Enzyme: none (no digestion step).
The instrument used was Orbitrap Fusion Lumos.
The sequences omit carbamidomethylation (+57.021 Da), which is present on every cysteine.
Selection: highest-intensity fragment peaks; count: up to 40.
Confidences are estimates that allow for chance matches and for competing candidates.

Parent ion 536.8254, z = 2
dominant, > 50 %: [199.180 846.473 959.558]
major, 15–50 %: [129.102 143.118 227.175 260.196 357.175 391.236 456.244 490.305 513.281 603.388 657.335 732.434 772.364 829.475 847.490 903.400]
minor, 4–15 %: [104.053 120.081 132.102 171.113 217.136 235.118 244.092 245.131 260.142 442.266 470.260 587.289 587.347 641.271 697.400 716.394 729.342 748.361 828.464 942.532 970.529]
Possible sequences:
- ILNEIVMKL [secure, 98%]
Modifications: none
Theoretical neutral mass: 1071.6362 Da
Explained intensity: 60%
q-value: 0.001
Source protein: Excitatory amino acid transporter 2 (SLC1A2, P43004)
Precursor neutral mass: 1071.636 Da
Residues whose order the peaks leave open: none
What each peak is: 846.473 y7 | 199.180 a2 | 959.558 y8 | 227.175 b2 | 357.175 int(LNE) | 456.244 int(NEIV) | 260.196 y2 | 490.305 y4 | 603.388 y5 | 391.236 y3 | 732.434 y6 | 470.260 b4 | 260.142 int(MK) | 244.092 int(NE) | 104.053 imm. M | 942.532 y8-NH3 | 132.102 y1 | 828.464 y7-H2O | 442.266 a4